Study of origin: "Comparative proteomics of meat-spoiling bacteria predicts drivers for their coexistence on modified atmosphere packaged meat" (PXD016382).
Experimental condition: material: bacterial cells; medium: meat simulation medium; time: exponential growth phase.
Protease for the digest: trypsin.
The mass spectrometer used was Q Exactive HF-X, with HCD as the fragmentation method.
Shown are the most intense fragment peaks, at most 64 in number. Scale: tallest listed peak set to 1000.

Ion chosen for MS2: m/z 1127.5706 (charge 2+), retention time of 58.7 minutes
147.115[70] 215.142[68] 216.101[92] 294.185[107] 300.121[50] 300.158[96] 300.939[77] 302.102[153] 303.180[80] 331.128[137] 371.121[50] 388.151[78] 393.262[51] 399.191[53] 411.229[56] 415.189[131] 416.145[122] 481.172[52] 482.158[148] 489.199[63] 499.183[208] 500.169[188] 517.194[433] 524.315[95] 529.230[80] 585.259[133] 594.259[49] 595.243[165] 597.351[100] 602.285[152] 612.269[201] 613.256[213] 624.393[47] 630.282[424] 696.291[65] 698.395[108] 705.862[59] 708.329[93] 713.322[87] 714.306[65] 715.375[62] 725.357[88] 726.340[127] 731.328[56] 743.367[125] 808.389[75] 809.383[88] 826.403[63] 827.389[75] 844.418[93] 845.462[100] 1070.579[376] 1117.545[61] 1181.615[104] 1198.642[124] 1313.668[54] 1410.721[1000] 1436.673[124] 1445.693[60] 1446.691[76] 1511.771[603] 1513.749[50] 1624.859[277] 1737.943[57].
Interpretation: TNDGEIITPDQPQFTGFVFK - very high, 99%
Formula: C103H152N24O33
Monoisotopic mass: 2253.0954 Da
Precursor mass error: +13.9 ppm
Order taken from the database: T1-N2, P12-Q13, G16-V18
Peaks accounted for:
mz,ion
147.115,y1+
294.185,y2+
597.351,y5+
698.395,y6+
845.462,y7+
1070.579,y9+
1198.642,y10+
1313.668,y11+
1410.721,y12+
705.862,y12++
1511.771,y13+
1624.859,y14+
1737.943,y15+
216.101,b2+
331.128,b3+
388.151,b4+
517.194,b5+
630.282,b6+
743.367,b7+
844.418,b8+
1181.615,y10-NH3+
371.121,b4-NH3+
499.183,b5-H2O+
500.169,b5-NH3+
612.269,b6-H2O+
613.256,b6-NH3+
725.357,b7-H2O+
726.340,b7-NH3+
826.403,b8-H2O+
827.389,b8-NH3+
489.199,a5+
602.285,a6+
715.375,a7+
215.142,IT internal
300.158,GEI internal
302.102,DGE internal
415.189,DGEI internal
416.145,NDGE internal